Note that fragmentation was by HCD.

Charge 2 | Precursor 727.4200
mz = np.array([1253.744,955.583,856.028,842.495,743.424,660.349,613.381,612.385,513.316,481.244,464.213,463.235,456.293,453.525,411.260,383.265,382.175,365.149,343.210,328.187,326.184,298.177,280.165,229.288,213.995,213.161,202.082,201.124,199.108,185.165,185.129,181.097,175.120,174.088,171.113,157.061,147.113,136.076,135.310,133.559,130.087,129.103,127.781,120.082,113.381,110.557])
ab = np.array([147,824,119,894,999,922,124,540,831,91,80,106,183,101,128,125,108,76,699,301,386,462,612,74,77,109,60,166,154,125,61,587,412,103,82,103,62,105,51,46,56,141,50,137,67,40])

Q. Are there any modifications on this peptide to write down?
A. No.

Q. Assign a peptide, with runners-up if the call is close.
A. NSPTVIVMVGLPAR, high

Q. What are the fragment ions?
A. 171.113: GL internal, 174.088: a2, 175.120: y1, 181.097: PT-H2O internal, 185.165: VI-CO internal, 199.108: PT internal, 201.124: TV internal, 202.082: b2, 213.161: VI internal, 280.165: PTV-H2O internal, 298.177: PTV internal, 326.184: y3-NH3, 343.210: y3, 382.175: b4-H2O, 411.260: PTVI internal, 456.293: y4, 481.244: b5-H2O, 513.316: y5, 612.385: y6, 743.424: y7, 842.495: y8, 955.583: y9

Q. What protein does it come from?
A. 6-phosphofructo-2-kinase/fructose-2,6-bisphosphatase 3 (PFKFB3, Q16875), residues 33 to 46.

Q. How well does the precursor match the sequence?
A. Compared with the calculated m/z (727.4134), the error amounts to +9.1 ppm.

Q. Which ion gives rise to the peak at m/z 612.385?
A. m/z 612.385 is y6: the last 6 residues (VGLPAR), charge 1+.